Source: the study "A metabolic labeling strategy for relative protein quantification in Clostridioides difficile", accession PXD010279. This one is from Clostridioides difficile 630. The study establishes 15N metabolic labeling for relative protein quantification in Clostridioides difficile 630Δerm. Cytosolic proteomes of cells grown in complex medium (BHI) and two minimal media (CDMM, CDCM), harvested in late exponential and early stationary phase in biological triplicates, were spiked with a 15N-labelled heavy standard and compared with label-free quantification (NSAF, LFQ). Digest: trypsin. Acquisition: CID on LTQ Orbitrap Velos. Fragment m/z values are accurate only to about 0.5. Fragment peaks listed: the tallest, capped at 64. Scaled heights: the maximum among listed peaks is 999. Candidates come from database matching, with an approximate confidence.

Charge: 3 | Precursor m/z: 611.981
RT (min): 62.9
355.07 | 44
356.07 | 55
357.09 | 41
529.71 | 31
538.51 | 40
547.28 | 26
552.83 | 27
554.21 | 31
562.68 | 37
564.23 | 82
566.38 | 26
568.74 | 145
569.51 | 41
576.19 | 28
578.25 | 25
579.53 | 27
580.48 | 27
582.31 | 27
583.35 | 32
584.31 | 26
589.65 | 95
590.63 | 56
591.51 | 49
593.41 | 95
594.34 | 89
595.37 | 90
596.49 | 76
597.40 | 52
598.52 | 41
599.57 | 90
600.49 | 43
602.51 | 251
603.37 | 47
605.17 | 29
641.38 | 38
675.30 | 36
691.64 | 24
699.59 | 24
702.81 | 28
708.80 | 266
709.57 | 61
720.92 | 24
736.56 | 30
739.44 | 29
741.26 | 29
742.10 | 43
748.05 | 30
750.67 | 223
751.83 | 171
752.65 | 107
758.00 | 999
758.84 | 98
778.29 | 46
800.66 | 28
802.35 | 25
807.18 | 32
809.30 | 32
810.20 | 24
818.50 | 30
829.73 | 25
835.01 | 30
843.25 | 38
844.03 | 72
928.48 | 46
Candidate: VVYDITSKPPGTIEWE
Confidence: strong
PTMs: none
Formula: C85H128N18O27
Monoisotopic mass: 1832.9196 Da
Explained intensity: 1%
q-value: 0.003
Source protein: GMP synthase [glutamine-hydrolyzing] (guaA, Q18CT8)
Residues: 496-511
Neutral mass: 1832.921 Da
Order not fixed by the main ion series: V1-K8, P9-E16
Peak assignments: 928.48 -> y8